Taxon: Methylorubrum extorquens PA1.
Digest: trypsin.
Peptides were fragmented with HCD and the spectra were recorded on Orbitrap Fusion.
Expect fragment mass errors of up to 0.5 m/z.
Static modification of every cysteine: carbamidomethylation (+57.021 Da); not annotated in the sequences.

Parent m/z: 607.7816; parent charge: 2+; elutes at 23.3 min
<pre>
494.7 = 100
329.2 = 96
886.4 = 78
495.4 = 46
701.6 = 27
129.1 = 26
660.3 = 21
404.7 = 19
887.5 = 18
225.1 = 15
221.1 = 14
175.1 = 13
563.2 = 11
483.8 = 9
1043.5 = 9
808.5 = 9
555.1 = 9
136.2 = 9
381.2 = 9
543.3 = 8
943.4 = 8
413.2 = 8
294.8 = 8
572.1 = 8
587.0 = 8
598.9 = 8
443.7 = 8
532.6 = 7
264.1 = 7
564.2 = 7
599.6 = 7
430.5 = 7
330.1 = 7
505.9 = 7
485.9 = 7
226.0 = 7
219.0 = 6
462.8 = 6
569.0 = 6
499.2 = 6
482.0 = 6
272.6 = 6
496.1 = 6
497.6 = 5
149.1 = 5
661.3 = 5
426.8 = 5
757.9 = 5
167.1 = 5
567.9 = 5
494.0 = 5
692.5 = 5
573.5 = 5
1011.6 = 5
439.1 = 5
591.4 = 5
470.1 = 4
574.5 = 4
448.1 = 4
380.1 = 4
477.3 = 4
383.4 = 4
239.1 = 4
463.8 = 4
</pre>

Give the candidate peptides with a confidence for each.
(-17.03)-QDYPRQDGPR, 0.99

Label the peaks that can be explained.
175.1: y1 +R | 329.2: y3 +GP | 413.2: y7++ | 494.7: y8++ +Y | 886.4: b7 | 943.4: b8 +G | 543.3: y9-H2O++ | 470.1: b4-NH3 | 598.9: p-H2O++ | 136.2: imm(Y) | 887.5: b7 M+1

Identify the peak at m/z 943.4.
m/z 943.4 is due to b8, that is, the first 8 residues (QDYPRQDG), charge 1+.

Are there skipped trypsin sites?
Count: 1. Location: after R5.